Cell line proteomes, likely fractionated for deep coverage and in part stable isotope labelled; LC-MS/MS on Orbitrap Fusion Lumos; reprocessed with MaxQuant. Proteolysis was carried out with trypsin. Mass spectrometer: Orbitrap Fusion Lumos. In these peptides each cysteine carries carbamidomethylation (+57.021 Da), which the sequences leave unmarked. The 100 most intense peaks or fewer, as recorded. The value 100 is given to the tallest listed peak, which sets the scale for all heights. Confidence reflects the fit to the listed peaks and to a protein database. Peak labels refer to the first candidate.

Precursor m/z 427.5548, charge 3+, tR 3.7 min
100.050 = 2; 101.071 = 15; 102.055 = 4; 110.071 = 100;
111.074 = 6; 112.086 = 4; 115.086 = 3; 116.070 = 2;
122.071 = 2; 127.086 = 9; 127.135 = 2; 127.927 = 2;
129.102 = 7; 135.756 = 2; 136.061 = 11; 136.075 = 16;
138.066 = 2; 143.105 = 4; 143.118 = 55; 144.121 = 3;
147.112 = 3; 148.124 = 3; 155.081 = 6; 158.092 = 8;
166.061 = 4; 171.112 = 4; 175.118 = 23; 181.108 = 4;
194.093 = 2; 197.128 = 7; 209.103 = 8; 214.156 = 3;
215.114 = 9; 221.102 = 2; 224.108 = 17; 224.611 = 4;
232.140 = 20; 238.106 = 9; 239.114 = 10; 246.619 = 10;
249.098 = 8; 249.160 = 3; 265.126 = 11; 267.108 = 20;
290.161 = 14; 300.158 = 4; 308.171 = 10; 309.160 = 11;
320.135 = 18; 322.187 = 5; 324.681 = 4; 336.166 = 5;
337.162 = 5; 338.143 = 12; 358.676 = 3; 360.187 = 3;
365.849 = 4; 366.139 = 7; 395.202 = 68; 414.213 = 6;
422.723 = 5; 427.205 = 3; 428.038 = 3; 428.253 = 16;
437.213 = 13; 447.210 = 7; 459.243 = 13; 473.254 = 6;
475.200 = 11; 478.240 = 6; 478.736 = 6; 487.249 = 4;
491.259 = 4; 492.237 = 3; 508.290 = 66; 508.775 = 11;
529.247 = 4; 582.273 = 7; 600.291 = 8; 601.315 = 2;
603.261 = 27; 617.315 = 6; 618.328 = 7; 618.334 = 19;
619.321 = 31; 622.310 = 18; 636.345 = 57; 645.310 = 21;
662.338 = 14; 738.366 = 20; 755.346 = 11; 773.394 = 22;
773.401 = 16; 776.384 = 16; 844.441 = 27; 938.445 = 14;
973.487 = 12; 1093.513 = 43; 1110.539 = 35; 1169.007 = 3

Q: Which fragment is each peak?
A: 175.12 = y1; 232.14 = y2; 395.20 = y3; 508.29 = y4; 636.35 = y5; 773.40 = y6; 844.44 = y7; 422.72 = y7++; 973.49 = y8; 487.25 = y8++; 1110.54 = y9; 171.11 = b2; 308.17 = b3; 437.21 = b4; 645.31 = b6; 158.09 = y1-NH3; 215.11 = y2-NH3; 491.26 = y4-NH3; 619.32 = y5-NH3; 414.21 = y7-NH3++; 478.24 = y8-H2O++; 478.74 = y8-NH3++; 1093.51 = y9-NH3; 290.16 = b3-H2O; 143.12 = a2; 617.32 = a6; 181.11 = AH-CO internal; 209.10 = AH internal; 239.11 = HE-CO internal; 249.10 = HE-H2O internal; 267.11 = HE internal; 320.14 = HEA-H2O internal; 337.16 = AHQ internal; 338.14 = HEA internal; 475.20 = HEAH internal; 101.07 = Imm-Q; 102.06 = Imm-E; 110.07 = Imm-H; 112.09 = Imm-R-NH3; 136.08 = Imm-Y; 111.07 = Imm-H M+1; 144.12 = a2 M+1

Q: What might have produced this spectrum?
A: GLHEAHQLYGR
Assignment confidence: near certain, 99%

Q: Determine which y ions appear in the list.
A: y1, y2, y3, y4, y5, y6, y7, y8 and y9.